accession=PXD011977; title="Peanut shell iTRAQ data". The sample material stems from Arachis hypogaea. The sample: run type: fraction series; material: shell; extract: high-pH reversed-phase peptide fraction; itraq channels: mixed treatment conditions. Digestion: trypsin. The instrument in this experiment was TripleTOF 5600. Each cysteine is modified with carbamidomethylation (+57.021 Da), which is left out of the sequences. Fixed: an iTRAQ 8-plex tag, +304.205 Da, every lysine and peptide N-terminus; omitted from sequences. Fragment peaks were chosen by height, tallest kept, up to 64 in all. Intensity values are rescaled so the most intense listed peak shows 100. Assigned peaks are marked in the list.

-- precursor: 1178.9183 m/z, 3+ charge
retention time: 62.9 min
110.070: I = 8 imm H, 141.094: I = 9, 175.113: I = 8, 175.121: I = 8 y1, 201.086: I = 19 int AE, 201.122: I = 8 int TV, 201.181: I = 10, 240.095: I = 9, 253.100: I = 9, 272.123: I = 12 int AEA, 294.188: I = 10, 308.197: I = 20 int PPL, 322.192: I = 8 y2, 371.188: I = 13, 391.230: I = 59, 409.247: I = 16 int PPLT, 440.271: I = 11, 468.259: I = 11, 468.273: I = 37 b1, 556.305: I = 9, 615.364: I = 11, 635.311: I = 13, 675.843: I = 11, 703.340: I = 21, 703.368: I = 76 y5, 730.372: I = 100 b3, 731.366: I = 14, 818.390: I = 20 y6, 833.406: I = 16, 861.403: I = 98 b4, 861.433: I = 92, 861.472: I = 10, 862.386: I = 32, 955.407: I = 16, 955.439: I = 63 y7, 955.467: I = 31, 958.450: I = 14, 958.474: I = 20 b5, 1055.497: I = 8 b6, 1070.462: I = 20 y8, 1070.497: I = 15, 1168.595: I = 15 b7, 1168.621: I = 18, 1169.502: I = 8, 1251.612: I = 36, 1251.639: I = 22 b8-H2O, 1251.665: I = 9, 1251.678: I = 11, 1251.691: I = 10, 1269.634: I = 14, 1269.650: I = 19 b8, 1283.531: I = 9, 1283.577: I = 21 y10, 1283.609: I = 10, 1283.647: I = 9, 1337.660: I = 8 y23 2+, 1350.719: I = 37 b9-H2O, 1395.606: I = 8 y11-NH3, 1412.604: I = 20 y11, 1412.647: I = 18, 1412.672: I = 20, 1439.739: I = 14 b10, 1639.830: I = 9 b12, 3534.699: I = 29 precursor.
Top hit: YFDMPPLTVAEAIEQLENVDHDFYAFR
P(correct): 0.99
Formula: C156[13C]7H236N37[15N]O48S
Mass error: +6.0 ppm
Matched intensity: 54%
Backbone bonds with an ion: 17 of 26
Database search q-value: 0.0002